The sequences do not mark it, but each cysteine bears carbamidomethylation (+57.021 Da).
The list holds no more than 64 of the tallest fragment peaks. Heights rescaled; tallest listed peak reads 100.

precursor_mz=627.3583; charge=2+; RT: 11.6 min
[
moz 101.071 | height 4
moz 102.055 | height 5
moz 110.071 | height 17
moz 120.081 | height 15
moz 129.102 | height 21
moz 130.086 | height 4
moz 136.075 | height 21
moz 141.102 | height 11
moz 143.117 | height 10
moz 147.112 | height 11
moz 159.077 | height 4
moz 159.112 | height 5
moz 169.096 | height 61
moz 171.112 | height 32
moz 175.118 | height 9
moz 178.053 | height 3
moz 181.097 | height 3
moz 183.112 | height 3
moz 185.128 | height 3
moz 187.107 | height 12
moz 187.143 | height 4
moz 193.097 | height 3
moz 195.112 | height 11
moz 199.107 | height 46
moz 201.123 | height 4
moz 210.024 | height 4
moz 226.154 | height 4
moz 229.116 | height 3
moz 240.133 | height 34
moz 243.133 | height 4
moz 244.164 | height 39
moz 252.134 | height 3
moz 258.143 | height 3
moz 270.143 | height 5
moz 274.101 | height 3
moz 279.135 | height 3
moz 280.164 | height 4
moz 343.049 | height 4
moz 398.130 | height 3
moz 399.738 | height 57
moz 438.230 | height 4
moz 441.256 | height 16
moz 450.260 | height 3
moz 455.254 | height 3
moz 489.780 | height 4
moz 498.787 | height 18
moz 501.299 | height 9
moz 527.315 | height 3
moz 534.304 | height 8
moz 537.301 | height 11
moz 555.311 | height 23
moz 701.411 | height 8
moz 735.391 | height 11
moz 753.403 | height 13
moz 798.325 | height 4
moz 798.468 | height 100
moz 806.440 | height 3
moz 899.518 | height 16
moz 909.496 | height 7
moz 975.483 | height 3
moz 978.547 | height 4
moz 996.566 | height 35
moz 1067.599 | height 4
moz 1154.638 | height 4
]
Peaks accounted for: 147.11: y1 +K; 244.16: y2 +P; 501.30: y5 +TGV; 701.41: y7 +SL; 798.47: y8 +P; 399.74: y8(2+); 899.52: y9 +T; 450.26: y9(2+); 996.57: y10 +P; 498.79: y10(2+); 1067.60: y11 +A; 534.30: y11(2+); 1154.64: y12 +S; 187.11: b2 +VS; 258.14: b3 +A; 753.40: b8; 129.10: y1-H2O; 130.09: y1-NH3; 226.15: y2-H2O; 441.26: y9-H2O(2+); 978.55: y10-H2O; 489.78: y10-H2O(2+); 169.10: b2-H2O; 240.13: b3-H2O; 438.23: b5-H2O; 735.39: b8-H2O; 159.11: a2; 159.08: internal-SA; 171.11: internal-PT-CO; 181.10: internal-PT-H2O; 183.11: internal-SL-H2O; 199.11: internal-PT; 201.12: internal-SL; 252.13: internal-APT-H2O; 270.14: internal-APT; 555.31: internal-PSLTGV
Matches:
- VSAPTPSLTGVPK [confident, 99%]
PTMs: none
Calculated monoisotopic mass: 1252.7027 Da
Precursor error: -0.5 ppm
Order not fixed by the main ion series: S7-L8, T9-V11

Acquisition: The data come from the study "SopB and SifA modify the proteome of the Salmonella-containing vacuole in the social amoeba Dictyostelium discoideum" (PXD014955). Species listed for the study: Dictyostelium discoideum and Salmonella enterica subsp. enterica serovar Typhimurium str. 14028S. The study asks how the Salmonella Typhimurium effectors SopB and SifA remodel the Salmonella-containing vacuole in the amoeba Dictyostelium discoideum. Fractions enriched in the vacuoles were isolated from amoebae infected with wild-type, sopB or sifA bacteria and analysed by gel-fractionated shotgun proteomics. Conditions of this sample: fraction: gel slice 2. Proteolysis was carried out with trypsin. Mass spectrometer: Q Exactive. Fragmentation method: HCD.